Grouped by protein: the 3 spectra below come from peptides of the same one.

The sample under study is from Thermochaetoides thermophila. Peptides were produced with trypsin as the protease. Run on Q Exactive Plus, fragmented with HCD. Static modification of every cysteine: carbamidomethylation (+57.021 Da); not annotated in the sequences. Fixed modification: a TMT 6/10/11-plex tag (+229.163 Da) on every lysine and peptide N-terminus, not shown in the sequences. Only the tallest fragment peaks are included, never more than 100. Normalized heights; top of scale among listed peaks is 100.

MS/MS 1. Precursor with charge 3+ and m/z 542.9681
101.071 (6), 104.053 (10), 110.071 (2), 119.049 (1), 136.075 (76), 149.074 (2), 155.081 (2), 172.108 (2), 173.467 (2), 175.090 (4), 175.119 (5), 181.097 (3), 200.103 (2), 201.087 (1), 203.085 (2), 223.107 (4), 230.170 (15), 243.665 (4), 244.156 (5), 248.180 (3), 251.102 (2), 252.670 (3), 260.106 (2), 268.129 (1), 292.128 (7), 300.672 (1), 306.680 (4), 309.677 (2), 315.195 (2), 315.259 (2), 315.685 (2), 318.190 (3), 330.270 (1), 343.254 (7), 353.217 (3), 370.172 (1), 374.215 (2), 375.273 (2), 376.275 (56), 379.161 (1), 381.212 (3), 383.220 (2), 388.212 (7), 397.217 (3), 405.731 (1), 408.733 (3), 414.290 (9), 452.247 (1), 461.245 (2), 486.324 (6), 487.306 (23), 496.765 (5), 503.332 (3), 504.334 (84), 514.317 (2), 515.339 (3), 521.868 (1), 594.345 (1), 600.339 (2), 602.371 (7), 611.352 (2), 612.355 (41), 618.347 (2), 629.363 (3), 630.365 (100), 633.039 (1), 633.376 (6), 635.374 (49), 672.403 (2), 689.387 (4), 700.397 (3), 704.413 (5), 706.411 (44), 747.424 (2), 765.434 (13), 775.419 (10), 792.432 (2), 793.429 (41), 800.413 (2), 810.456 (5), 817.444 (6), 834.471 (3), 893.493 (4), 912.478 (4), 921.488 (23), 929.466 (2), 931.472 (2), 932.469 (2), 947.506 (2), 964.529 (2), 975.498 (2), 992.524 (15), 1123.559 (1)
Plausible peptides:
#1 LAESYQAMQK: 0.99
Peak identities:
376.275 y1 +K
504.334 y2 +Q
252.670 y2++
635.374 y3 +M
318.190 y3++
706.411 y4 +A
834.471 y5 +Q
343.254 b1 +L
414.290 b2 +A
630.365 b4 +ES
793.429 b5 +Y
921.488 b6 +Q
992.524 b7 +A
1123.559 b8 +M
486.324 y2-H2O
487.306 y2-NH3
244.156 y2-NH3++
618.347 y3-NH3
309.677 y3-NH3++
689.387 y4-NH3
817.444 y5-NH3
612.355 b4-H2O
775.419 b5-H2O
975.498 b7-NH3
315.259 a1
515.339 a3
602.371 a4
765.434 a5
893.493 a6
964.529 a7
172.108 int(QA-CO)
175.090 int(AM-CO)
200.103 int(QA)
201.087 int(AE)
203.085 int(AM)
223.107 int(SY-CO)
251.102 int(SY)
260.106 int(MQ)
292.128 int(YQ)
379.161 int(SYQ)
101.071 Imm-Q
104.053 Imm-M
136.075 Imm-Y
230.170 cleaved tag

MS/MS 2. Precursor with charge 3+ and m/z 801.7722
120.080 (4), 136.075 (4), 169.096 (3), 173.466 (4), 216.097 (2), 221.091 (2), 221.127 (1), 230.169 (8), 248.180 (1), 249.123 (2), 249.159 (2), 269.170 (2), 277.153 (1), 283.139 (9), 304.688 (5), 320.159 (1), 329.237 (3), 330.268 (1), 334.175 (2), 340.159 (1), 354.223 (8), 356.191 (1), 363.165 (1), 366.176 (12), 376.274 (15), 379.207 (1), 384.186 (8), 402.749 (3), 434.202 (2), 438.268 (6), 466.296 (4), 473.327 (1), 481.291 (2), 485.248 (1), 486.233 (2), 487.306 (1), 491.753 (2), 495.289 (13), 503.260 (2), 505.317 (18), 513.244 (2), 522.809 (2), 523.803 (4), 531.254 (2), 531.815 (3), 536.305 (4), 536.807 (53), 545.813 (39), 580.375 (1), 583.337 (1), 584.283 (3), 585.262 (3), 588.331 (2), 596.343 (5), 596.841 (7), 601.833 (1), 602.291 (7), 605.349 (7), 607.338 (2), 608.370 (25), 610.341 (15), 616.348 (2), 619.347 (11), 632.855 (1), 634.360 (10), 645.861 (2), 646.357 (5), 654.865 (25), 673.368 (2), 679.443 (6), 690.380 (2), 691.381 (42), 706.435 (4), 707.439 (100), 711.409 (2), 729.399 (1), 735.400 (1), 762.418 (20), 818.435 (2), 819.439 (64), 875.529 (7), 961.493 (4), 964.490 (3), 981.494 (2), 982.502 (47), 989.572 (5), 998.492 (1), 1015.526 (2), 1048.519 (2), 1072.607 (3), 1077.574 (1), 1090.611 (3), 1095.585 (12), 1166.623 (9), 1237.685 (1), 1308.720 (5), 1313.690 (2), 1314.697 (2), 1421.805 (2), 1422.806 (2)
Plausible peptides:
#1 VHAAVPANTFAIYGAGEEK: 0.99
Peak identities:
376.274 y1 +K
505.317 y2 +E
634.360 y3 +E
691.381 y4 +G
762.418 y5 +A
819.439 y6 +G
982.502 y7 +Y
491.753 y7++
1095.585 y8 +I
1166.623 y9 +A
1313.690 y10 +F
329.237 b1 +V
466.296 b2 +H
269.170 b3++ +A
608.370 b4 +A
304.688 b4++
707.439 b5 +V
354.223 b5++
402.749 b6++ +P
875.529 b7 +A
438.268 b7++
989.572 b8 +N
495.289 b8++
1090.611 b9 +T
545.813 b9++
1237.685 b10 +F
619.347 b10++
1308.720 b11 +A
654.865 b11++
1421.805 b12 +I
711.409 b12++
487.306 y2-H2O
616.348 y3-H2O
673.368 y4-H2O
964.490 y7-H2O
1077.574 y8-H2O
1072.607 b9-H2O
536.807 b9-H2O++
610.341 b10-H2O++
645.861 b11-H2O++
646.357 b11-NH3++
580.375 a4
679.443 a5
169.096 int(PA)
216.097 int(NT)
221.091 int(YG)
221.127 int(TF-CO)
249.123 int(TF)
249.159 int(IY-CO)
277.153 int(IY)
283.139 int(PAN)
320.159 int(TFA)
334.175 int(IYG)
363.165 int(NTF)
379.207 int(HAAV)
384.186 int(PANT)
434.202 int(ANTF)
531.254 int(PANTF)
602.291 int(PANTFA)
120.080 Imm-F
136.075 Imm-Y
230.169 cleaved tag
1314.697 y10 isotope
1422.806 b12 isotope

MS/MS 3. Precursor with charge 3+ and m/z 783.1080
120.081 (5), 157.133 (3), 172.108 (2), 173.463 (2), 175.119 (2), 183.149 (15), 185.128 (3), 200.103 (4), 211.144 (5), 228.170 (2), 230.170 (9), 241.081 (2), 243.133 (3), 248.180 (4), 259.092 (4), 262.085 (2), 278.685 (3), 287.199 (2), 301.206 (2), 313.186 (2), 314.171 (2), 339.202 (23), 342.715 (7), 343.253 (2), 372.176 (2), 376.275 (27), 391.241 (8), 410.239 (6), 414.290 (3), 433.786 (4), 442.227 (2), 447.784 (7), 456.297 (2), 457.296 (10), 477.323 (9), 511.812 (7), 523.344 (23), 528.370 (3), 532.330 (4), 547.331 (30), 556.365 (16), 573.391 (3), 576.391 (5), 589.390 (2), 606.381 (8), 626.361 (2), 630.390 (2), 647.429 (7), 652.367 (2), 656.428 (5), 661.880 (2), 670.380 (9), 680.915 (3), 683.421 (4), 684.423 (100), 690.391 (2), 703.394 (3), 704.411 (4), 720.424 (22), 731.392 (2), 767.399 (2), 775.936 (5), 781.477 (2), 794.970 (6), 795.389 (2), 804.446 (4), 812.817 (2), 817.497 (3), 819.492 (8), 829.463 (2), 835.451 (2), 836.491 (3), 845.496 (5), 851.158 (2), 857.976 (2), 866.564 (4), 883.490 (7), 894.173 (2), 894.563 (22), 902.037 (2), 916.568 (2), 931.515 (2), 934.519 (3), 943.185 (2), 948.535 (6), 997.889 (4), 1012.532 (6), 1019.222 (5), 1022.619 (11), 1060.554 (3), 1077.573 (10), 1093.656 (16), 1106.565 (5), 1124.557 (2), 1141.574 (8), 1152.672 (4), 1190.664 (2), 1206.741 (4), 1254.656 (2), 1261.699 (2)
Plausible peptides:
#1 LNVQPIQAIEEVNM[+15.9949]FK: 0.99
Peak identities:
376.275 y1 +K
523.344 y2 +F
670.380 y3 +M[+15.9949]
883.490 y5 +VN
1012.532 y6 +E
1141.574 y7 +E
1254.656 y8 +I
343.253 b1 +L
457.296 b2 +N
556.365 b3 +V
684.423 b4 +Q
781.477 b5 +P
894.563 b6 +I
1022.619 b7 +Q
1093.656 b8 +A
1206.741 b9 +I
606.381 y3-CH4SO
652.367 y3-H2O
720.424 y4-CH4SO
767.399 y4-NH3
819.492 y5-CH4SO
948.535 y6-CH4SO
1077.573 y7-CH4SO
1124.557 y7-NH3
1190.664 y8-CH4SO
1261.699 y9-CH4SO
528.370 a3
656.428 a4
866.564 a6
157.133 int(AI-CO)
172.108 int(QA-CO)
183.149 int(PI-CO)
185.128 int(AI)
200.103 int(QA)
211.144 int(PI)
241.081 int(EE-H2O)
243.133 int(IE)
259.092 int(EE)
262.085 int(NM[+15.9949])
313.186 int(IQA)
314.171 int(AIE)
339.202 int(QPI)
372.176 int(IEE)
410.239 int(PIQA)
442.227 int(QAIE)
120.081 Imm-F
230.170 cleaved tag

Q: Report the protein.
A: Nascent polypeptide-associated complex subunit beta (CTHT_0014390, G0S1Q0, Chaetomium thermophilum).

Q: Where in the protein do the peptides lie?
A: LNVQPIQAIEEVNMFK (86-101), VHAAVPANTFAIYGAGEEK (114-132), LAESYQAMQK (156-165).

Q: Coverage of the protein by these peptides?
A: Covered residues: 45/215 (21%).